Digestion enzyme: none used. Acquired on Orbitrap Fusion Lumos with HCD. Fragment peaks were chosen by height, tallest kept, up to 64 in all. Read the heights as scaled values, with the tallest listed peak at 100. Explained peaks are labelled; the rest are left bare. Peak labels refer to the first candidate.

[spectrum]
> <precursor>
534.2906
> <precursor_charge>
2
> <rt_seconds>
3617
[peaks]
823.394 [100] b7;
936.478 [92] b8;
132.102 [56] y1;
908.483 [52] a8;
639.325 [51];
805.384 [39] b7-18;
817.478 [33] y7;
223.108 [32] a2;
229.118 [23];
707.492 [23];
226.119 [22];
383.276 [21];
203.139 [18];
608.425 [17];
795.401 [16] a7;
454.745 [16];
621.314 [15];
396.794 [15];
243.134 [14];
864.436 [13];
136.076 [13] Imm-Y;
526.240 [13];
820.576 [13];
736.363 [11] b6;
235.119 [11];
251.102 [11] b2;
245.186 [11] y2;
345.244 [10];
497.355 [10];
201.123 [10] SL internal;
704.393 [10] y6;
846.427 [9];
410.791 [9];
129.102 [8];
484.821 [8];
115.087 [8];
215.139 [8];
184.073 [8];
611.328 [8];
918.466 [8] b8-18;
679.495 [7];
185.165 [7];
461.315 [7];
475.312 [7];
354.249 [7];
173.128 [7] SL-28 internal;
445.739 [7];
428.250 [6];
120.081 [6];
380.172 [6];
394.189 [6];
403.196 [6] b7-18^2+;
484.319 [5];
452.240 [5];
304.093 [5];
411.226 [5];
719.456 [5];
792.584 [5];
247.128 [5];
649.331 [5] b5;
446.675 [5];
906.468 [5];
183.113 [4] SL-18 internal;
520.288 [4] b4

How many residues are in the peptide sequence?
Number of residues: 9.

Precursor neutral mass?
Result 1066.567 Da; calc: (m/z − 1.00728) × 2.

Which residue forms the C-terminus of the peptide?
Residue: leucine or isoleucine (L/I).

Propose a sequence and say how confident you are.
SYLRESSLL (99%)
Likely also present: HPYQLPQAL (2+, m/z 533.79): y2 = 203.139 | b2 = 235.119 | y4 = 428.250 | b4 = 526.240 | b5 = 639.325 | b7 = 864.436